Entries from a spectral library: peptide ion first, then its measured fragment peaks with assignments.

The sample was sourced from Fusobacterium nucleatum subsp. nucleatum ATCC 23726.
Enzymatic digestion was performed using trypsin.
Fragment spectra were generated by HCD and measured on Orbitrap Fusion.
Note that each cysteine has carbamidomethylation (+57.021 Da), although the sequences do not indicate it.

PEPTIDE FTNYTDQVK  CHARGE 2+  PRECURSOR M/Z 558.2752
110.071	85	?
120.081	999	imm F
129.102	241	y1-H2O
130.086	109	y1-NH3
136.076	93	imm Y
141.102	252	?
147.113	242	y1
149.167	42	?
149.177	49	?
157.134	103	?
169.097	270	?
173.092	44	?
176.107	507	?
183.150	94	?
185.129	131	?
186.092	60	?
201.087	99	?
201.124	91	?
211.145	47	?
216.098	68	?
217.134	57	?
219.150	39	?
221.129	370	a2
228.135	43	?
231.113	99	b2-H2O
244.093	67	?
245.129	55	?
246.182	79	y2
248.140	92	?
249.124	104	b2
250.119	104	?
258.146	52	?
262.152	84	?
266.151	92	?
275.172	51	?
278.114	70	?
294.182	72	?
314.172	45	?
345.141	89	TDQ internal
356.230	56	y3-H2O
357.214	108	y3-NH3
357.251	139	?
358.254	184	?
360.192	77	?
374.241	123	y3
379.162	45	TNY internal
385.224	62	?
391.235	310	?
413.219	71	?
470.277	63	?
488.288	523	?
489.268	146	y4
503.284	39	?
508.205	41	YTDQ internal
540.323	110	?
541.315	98	?
590.316	239	y5
622.247	38	?
703.364	86	?
753.379	155	y6
802.432	40	?
850.397	79	y7-NH3
867.422	195	y7
968.470	75	y8
Match confidence: almost certain

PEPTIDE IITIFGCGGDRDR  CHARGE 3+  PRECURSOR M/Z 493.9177
129.102	158	?
130.086	60	?
133.043	58	imm C(cam)
136.076	170	?
147.113	162	?
175.119	432	y1
184.072	137	?
185.056	81	?
187.144	927	?
192.102	57	?
197.129	79	?
199.181	999	a2
201.124	79	?
202.083	200	?
204.135	184	?
215.139	307	?
223.628	101	y3^2
227.176	479	b2
230.078	442	?
233.165	200	?
237.124	833	?
261.160	176	?
262.140	82	?
265.119	116	?
272.136	69	y2-H2O
281.114	60	?
284.125	60	?
290.147	69	y2
298.141	53	?
305.183	579	?
310.213	118	b3-H2O
328.224	87	b3
340.260	119	?
343.162	203	?
349.173	293	?
418.267	274	?
428.238	115	y3-H2O
446.248	76	y3
446.689	190	y8^2
462.257	208	?
477.247	65	?
511.711	56	y9-NH3^2
520.224	556	y9^2
531.351	329	?
575.341	105	?
576.766	213	y10^2
605.277	88	?
627.290	762	y11^2
632.282	73	?
644.436	368	?
658.293	158	y6-NH3
683.832	113	y12^2
718.259	65	?
722.410	237	?
757.520	115	?
818.325	68	y7-NH3
832.338	88	?
865.327	115	?
875.345	271	y8-NH3
883.339	64	?
979.408	98	?
1022.414	242	y9-NH3
1079.458	78	?
1097.469	56	?
Match confidence: almost certain

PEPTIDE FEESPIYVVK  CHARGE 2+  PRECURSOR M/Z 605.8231
110.071	62	?
120.081	999	imm F
129.102	123	y1-H2O
130.086	56	y1-NH3
136.076	57	imm Y
147.113	124	y1
149.172	24	?
157.134	105	?
173.453	49	?
175.119	27	?
183.149	57	PI-CO internal
185.129	177	?
186.092	76	?
193.109	26	?
204.134	73	?
211.144	73	PI internal
219.113	25	?
233.165	110	?
246.182	75	y2
247.108	47	?
249.124	456	a2
261.158	30	?
262.119	53	?
263.139	39	YV internal
265.119	38	?
277.119	203	b2
287.176	55	?
296.125	33	?
298.177	32	SPI internal
300.156	26	?
317.219	27	?
332.198	65	?
345.250	57	y3
359.729	31	y6^2
374.208	136	PIY internal
374.240	43	?
381.214	29	?
409.209	49	?
427.219	37	ESPI internal
429.173	30	?
445.282	37	?
461.240	44	SPIY internal
461.273	31	?
473.277	91	PIYV internal
508.314	104	y4
548.304	32	?
560.312	68	?
572.272	32	?
575.305	28	?
590.284	49	?
661.363	75	?
676.364	49	?
677.367	60	?
689.353	33	?
718.451	105	y6
763.396	151	?
764.399	170	?
792.407	47	?
805.484	57	y7
877.484	54	?
906.447	41	?
934.525	75	y8
1024.550	34	?
1063.570	34	y9
Match confidence: almost certain

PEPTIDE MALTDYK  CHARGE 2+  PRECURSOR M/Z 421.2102
101.071	92	?
104.053	616	imm M
120.081	134	?
129.066	507	?
129.102	452	y1-H2O
130.086	188	y1-NH3
136.076	577	imm Y
143.118	151	?
147.113	453	y1
152.107	74	?
155.082	56	?
157.134	188	?
158.093	120	?
169.134	231	?
173.453	65	?
175.090	479	a2
175.119	509	?
183.113	78	?
185.129	180	?
187.145	79	?
196.145	772	?
197.129	711	?
200.140	114	?
203.085	179	b2
206.093	112	?
214.155	683	?
215.139	48	?
217.082	80	?
224.140	67	?
228.135	206	?
230.151	51	?
233.129	446	?
248.161	58	?
251.103	87	?
256.130	98	?
261.124	295	?
261.157	56	?
278.151	46	?
292.166	85	y2-H2O
296.198	62	?
299.140	132	?
299.654	80	?
305.183	80	?
310.177	746	y2
312.156	122	LTD-H2O internal
321.157	261	?
327.134	63	?
330.167	109	LTD internal
332.194	46	?
338.183	248	?
380.147	51	TDY internal
384.225	76	?
401.204	48	ALTD internal
402.236	565	?
424.188	52	?
425.204	147	y3
484.220	77	?
501.247	417	?
501.304	57	?
526.252	195	y4
581.273	159	?
598.300	999	?
639.336	99	y5
710.374	113	y6
Match confidence: almost certain